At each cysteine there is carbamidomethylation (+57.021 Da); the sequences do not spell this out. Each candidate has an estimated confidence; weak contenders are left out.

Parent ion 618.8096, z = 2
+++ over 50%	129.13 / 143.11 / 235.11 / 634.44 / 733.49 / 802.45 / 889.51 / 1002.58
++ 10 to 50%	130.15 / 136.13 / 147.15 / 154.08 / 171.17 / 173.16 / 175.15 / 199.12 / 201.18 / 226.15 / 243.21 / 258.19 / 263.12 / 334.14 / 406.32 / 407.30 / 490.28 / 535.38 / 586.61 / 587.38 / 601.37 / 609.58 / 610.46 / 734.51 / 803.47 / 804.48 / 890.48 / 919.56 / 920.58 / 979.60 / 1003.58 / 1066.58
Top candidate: AVM[+15.9949]DAVVEATSK, very strong
PTMs: oxidation on M3
Elemental formula: C51H89N13O20S
Calculated monoisotopic mass: 1235.6068 Da
Bond coverage: 8 of 11
Measured neutral mass: 1235.605 Da
Order taken from the database: A1-V2, A9-S11
Annotation: 147.15: y(1); 406.32: y(4); 535.38: y(5); 634.44: y(6); 733.49: y(7); 804.48: y(8); 919.56: y(9); 1066.58: y(10); 171.17: b(2); 129.13: y(1)-H2O; 143.11: a(2); 609.58: parent-H2O++; 734.51: y(7) iso1; 920.58: y(9) iso1

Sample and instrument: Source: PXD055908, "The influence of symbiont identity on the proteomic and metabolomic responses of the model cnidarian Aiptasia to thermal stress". This one is from Exaiptasia diaphana. Recorded for this sample: material: host tissue fraction (symbionts removed). Cleaved with trypsin. Acquisition details: instrument Orbitrap Fusion Lumos, fragmentation HCD. Fragments were measured at unit resolution, so match them within 0.5 m/z.